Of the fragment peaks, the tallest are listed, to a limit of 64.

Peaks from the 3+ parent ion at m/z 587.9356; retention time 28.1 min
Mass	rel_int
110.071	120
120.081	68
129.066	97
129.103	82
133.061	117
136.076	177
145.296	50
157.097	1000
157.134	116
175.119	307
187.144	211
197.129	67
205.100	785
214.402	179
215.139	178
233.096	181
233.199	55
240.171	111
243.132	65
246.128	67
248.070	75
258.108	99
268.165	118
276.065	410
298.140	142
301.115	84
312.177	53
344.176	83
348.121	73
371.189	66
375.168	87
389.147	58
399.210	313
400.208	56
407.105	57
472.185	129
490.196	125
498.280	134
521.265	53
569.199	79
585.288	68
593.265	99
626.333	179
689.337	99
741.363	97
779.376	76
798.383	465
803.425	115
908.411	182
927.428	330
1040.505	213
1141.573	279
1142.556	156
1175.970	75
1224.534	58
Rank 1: TMDC(+57.02)ITLEGDQVSHR - 99%
PTMs: carbamidomethylation on C4
Chemical formula: C70H116N22O27S2
Matched intensity: 57%
Bonds covered: 12 of 14
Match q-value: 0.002
Species: Homo sapiens
Cleavage: one end was not made by the enzyme
What each peak is: 110.071 H immonium; 175.119 y1; 187.144 int(IT-28); 197.129 int(IT-18); 205.100 a2; 215.139 int(IT); 233.096 b2; 243.132 int(LE); 248.070 int(DC(+57.02)-28); 276.065 int(DC(+57.02)); 301.115 int(GDQ); 312.177 y2; 348.121 b3; 371.189 y6^2; 375.168 int(C(+57.02)IT); 389.147 int(DC(+57.02)I); 399.210 y3; 407.105 int(MDC(+57.02)); 490.196 int(DC(+57.02)IT); 498.280 y4; 626.333 y5; 741.363 y6; 798.383 y7; 927.428 y8; 1040.505 y9; 1141.573 y10

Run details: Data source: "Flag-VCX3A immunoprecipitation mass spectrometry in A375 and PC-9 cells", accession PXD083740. This one is from Homo sapiens. Nuclear extracts by sequential fractionation, anti-Flag immunoprecipitation with Protein A/G beads, acid elution, trypsin digestion; label-free DDA LC-MS/MS on Q Exactive HF Orbitrap. Experimental condition: material: nuclear extract; genotype: doxycycline-inducible 3xFlag-VCX3A; extract: anti-Flag immunoprecipitate. Peptides were generated by digestion with trypsin. Acquisition: HCD on Q Exactive HF.